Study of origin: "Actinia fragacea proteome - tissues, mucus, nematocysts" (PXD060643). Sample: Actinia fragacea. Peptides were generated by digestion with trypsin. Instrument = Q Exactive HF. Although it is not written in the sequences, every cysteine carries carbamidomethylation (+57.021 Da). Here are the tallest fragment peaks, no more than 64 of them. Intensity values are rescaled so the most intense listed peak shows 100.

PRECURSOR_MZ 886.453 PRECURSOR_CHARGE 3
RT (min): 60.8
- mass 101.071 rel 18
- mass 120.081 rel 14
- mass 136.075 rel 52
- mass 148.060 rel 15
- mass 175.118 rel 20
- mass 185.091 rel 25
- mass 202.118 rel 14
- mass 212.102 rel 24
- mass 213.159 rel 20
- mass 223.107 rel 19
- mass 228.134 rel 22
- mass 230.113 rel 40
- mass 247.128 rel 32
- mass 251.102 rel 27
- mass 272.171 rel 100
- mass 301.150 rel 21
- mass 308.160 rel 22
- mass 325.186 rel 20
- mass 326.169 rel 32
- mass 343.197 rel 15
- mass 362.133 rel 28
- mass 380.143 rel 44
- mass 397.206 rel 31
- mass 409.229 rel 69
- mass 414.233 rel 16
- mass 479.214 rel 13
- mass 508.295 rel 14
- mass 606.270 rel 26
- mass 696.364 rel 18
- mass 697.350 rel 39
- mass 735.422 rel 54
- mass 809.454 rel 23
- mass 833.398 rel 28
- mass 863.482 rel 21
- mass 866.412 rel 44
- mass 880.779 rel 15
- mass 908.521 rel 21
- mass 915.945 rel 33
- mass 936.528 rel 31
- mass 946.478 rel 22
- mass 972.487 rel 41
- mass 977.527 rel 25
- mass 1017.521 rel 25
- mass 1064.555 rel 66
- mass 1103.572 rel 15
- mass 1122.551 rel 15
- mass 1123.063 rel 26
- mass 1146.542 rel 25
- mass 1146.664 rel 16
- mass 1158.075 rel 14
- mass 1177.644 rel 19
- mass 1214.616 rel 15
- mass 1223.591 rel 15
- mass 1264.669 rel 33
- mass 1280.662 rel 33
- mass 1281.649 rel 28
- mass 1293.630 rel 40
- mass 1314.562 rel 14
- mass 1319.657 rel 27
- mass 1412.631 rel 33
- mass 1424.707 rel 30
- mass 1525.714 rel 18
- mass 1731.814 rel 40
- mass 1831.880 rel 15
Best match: QTLASNVLVGSYCSLSNQGGLVHPR (near certain, 99%)
PTMs: only the fixed ones | Elemental formula: C113H185N35O37S | Intensity explained: 66% | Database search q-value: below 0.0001
Marked peaks:
101.071	a1
136.075	imm. Y
175.118	y1
202.118	a2
212.102	b2-H2O
213.159	int VL
223.107	int SY-CO
228.134	int GGL
230.113	b2
251.102	int SY
272.171	y2
301.150	int SNV
325.186	b3-H2O
326.169	b3-NH3
343.197	b3
397.206	b4-NH3
409.229	y3
414.233	b4
508.295	y4
696.364	b7-H2O
697.350	b7-NH3
735.422	y7
809.454	b8-H2O
863.482	y8
866.412	y16²⁺
880.779	prec-NH3³⁺
908.521	b9-H2O
915.945	y17²⁺
972.487	y18²⁺
977.527	y9
1064.555	y10
1122.551	y21²⁺
1123.063	y21²⁺ M+1
1158.075	y22²⁺
1177.644	y11
1214.616	y23²⁺
1264.669	y12
1424.707	y13
1731.814	y16